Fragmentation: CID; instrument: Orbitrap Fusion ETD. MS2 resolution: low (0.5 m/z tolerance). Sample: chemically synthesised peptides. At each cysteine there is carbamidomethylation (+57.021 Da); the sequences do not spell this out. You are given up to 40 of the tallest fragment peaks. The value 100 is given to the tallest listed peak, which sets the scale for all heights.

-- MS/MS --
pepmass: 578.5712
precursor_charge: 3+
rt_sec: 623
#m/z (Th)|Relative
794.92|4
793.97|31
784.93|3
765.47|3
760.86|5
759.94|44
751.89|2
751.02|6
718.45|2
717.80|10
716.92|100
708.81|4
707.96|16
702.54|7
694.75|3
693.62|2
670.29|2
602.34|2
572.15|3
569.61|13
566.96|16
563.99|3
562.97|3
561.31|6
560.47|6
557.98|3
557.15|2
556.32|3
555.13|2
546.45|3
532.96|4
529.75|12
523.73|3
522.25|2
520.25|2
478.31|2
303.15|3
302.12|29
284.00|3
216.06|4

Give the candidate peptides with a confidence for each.
SQDSDHPPSHDTQPGE
P(correct): 0.99

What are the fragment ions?
b13 2+ at 716.92 | y14 2+ at 759.94 | b15 2+ at 793.97 | y3 at 302.12 | b13-H2O 2+ at 707.96 | b15 3+ at 529.75 | y13 2+ at 702.54 | b2 at 216.06 | y3-H2O at 284.00 | b11 2+ at 602.34 | b6 at 670.29